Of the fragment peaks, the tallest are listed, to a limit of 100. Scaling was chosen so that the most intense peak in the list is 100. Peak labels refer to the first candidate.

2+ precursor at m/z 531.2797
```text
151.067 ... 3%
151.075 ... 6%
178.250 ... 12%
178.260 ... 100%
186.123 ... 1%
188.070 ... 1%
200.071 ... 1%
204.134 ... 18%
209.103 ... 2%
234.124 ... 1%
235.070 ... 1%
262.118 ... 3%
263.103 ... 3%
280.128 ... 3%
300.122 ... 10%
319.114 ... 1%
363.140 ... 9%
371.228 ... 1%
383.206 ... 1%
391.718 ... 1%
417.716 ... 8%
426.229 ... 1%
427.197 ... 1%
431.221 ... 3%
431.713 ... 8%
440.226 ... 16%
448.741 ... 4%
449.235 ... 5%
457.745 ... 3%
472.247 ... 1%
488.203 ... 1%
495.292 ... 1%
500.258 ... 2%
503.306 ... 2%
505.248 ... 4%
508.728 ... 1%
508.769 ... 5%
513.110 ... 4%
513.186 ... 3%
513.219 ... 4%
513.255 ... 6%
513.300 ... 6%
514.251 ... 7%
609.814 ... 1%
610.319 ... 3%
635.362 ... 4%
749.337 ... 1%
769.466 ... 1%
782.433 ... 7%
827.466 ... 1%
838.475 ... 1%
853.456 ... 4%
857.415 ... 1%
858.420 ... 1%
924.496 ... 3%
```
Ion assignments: 280.13 (y2), 427.20 (y3), 853.46 (y7), 924.50 (y8), 209.10 (b2), 635.36 (b6), 782.43 (b7), 391.72 (b7(2+)), 448.74 (b8(2+)), 262.12 (y2-18), 263.10 (y2-17), 503.31 (b5-18), 383.21 (b7-17(2+)), 440.23 (b8-17(2+))
First choice: HAKAINFNF
ID confidence: confident, 98%
Mass error: -0.5 ppm; Source protein: Glutamine--tRNA ligase (QARS1, P47897); Measured neutral mass: 1060.545 Da

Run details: Species of origin: Homo sapiens. Sample details: material: brain tumor tissue; clinical group: medulloblastoma; extract: HLA class I immunoprecipitation (W6/32). Measurement was carried out with no protease digestion. Spectra were recorded on Orbitrap Fusion Lumos using CID fragmentation.